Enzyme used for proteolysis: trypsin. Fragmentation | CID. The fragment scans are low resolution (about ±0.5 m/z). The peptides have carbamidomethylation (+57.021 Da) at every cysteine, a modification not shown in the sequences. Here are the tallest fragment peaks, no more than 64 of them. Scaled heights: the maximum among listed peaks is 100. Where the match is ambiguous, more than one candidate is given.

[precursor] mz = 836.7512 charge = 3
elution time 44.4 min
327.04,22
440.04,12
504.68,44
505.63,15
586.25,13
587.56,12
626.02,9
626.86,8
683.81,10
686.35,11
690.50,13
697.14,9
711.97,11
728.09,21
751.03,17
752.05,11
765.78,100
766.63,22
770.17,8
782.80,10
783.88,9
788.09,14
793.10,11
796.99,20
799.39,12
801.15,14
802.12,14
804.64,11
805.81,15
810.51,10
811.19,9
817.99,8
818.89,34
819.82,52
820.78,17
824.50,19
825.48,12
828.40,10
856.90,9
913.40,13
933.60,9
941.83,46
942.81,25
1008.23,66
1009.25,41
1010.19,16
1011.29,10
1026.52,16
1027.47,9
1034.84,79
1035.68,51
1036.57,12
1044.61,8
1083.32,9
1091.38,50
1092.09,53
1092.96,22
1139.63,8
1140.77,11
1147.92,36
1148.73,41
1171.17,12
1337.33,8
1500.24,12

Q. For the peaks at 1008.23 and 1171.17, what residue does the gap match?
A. Gap of 162.94 observed, consistent with residue mass 163.06 for tyrosine (Y).

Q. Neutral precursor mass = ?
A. 2507.232 Da = 3 × (m/z − 1.00728).

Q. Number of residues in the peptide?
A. Number of residues: 22.

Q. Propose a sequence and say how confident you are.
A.
1. NVIIWGNHSSTQYPDVNHATVR, probability 99%

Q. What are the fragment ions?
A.
ion	m/z
b3	327.04
b4	440.04
y9^2	504.68
y10^2	586.25
b5	626.02
y6	697.14
b19^3	711.97
y19^3	728.09
b13^2	751.03
y20^3	765.78
y14^2	788.09
b14^2	799.39
b15^2	856.90
y16^2	913.40
y17^2	941.83
y9	1008.23
y9 isotope	1009.25
y18^2	1034.84
y19^2	1091.38
y20^2	1147.92
y10	1171.17
b12	1337.33

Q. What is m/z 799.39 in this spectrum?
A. The signal at m/z 799.39 corresponds to b14^2, namely the first 14 residues (NVIIWGNHSSTQYP), charge 2+.

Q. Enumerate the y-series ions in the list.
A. y6, y9, y10, y14, y16, y17, y18, y19 and y20.

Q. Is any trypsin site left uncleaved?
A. Count: 0.